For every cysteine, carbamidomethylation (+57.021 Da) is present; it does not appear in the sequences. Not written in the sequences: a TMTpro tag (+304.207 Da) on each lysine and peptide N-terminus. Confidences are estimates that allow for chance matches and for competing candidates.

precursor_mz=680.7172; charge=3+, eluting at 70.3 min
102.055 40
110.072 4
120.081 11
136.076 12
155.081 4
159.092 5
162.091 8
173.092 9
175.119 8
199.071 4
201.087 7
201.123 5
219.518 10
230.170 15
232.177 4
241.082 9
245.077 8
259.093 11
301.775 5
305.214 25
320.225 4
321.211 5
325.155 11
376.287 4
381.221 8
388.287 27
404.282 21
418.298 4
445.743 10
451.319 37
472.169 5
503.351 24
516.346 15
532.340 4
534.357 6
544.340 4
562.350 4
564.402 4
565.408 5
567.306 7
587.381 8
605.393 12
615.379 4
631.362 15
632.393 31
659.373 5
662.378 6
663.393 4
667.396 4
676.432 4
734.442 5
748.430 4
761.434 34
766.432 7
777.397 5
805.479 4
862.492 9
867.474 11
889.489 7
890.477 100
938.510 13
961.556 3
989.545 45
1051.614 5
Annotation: 766.432: y4, 867.474: y5, 938.510: y6, 404.282: b1, 503.351: b2, 632.393: b3, 761.434: b4, 890.477: b5, 989.545: b6, 245.077: y2-H2O, 376.287: a1, 961.556: a6, 155.081: int. AT-H2O, 173.092: int. AT, 201.087: int. AE, 241.082: int. EE-H2O, 259.093: int. EE, 516.346: int. TK-H2O, 534.357: int. TK, 587.381: int. ATK-H2O, 605.393: int. ATK, 676.432: int. ATKA, 102.055: imm. E, 305.214: tag ion
Matches:
#1 VVEEEVIATKAED (99%)
Molecular formula: C77[13C]14H152N16[15N]4O31; Calculated monoisotopic mass: 2039.1283 Da; Explained intensity: 59%; Backbone bonds with an ion: 9 of 12; Precursor neutral mass: 2039.130 Da; Cleavage: one end was not made by the enzyme

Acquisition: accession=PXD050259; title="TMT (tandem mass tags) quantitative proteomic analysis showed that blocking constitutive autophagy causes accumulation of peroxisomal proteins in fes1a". Sample from Arabidopsis thaliana. Sample conditions: material: seedlings; medium: MS solid medium. Proteins were digested with trypsin. Recorded with HCD fragmentation (instrument: Q Exactive HF).